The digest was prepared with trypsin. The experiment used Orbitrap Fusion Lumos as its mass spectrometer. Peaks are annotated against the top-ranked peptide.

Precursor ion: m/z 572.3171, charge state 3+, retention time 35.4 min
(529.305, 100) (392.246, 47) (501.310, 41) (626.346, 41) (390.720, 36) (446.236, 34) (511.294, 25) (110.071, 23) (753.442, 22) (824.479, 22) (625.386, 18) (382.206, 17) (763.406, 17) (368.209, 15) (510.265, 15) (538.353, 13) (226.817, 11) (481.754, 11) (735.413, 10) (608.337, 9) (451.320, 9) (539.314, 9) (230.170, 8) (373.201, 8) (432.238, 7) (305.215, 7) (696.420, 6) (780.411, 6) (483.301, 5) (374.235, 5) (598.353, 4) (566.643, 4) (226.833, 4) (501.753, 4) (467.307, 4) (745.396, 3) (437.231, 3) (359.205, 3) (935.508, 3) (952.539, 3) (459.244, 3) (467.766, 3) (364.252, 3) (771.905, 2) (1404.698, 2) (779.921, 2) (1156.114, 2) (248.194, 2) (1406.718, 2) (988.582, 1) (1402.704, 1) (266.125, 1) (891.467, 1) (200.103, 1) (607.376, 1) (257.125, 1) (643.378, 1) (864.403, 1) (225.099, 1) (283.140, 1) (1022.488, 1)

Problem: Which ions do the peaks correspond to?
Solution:
  451.320 y1 +K(tmtpro)
  538.353 y2 +S
  625.386 y3 +S
  696.420 y4 +A
  753.442 y5 +G
  824.479 y6 +A
  952.539 y7 +Q
  392.246 b1 +(tmtpro)-S
  539.314 b2 +F
  626.346 b3 +S
  763.406 b4 +H
  382.206 b4++
  891.467 b5 +Q
  446.236 b5++
  481.754 b6++ +A
  510.265 b7++ +G
  607.376 y3-H2O
  935.508 y7-NH3
  467.766 y7-H2O++
  608.337 b3-H2O
  745.396 b4-H2O
  373.201 b4-H2O++
  437.231 b5-H2O++
  501.753 b7-NH3++
  364.252 a1
  598.353 a3
  735.413 a4
  566.643 parent-NH3+++
  200.103 int. QA
  225.099 int. SH
  257.125 int. QAG
  266.125 int. HQ
  110.071 immonium H
  305.215 whole tag

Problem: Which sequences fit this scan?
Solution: (tmtpro)-SFSHQAGASSK(tmtpro)
Probability: 99%
Lower-ranked matches: n/a